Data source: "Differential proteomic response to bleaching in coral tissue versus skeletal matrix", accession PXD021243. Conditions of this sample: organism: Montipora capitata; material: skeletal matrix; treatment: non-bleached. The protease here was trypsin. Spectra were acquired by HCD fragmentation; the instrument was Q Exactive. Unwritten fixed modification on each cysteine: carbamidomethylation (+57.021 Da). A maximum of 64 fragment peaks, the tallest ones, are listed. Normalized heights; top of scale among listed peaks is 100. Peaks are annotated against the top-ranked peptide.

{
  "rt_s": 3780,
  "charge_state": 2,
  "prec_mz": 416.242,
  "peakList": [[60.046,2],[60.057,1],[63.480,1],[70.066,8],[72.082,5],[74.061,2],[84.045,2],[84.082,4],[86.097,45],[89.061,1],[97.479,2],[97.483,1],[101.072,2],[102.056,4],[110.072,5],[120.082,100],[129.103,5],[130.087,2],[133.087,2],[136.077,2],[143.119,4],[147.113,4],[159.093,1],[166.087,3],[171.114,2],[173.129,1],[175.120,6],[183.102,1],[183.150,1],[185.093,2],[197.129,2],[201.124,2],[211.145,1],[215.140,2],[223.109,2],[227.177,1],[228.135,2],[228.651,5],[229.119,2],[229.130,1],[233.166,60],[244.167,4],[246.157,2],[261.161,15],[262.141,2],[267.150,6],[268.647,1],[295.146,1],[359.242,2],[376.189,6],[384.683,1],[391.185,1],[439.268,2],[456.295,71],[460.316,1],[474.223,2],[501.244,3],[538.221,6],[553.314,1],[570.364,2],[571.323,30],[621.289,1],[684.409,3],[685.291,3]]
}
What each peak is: 175.120 y1, 246.157 y2, 359.242 y3, 456.295 y4, 228.651 y4^2, 571.323 y5, 684.409 y6, 261.161 b2, 376.189 b3, 229.130 y2-NH3, 439.268 y4-NH3, 553.314 y5-H2O, 233.166 a2, 183.150 int. PI-CO, 201.124 int. LD-CO, 211.145 int. PI, 229.119 int. LD, 70.066 P immonium, 86.097 L/I immonium, 120.082 F immonium
First choice: FLDPIAR
Certainty: very strong, 99%
PTMs: none; Chemical formula: C39H62N10O10; Share of listed intensity explained: 78%; Cleavages seen: 6 of 6; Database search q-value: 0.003; Measured neutral mass: 830.469 Da; Order not shown by the fragments: none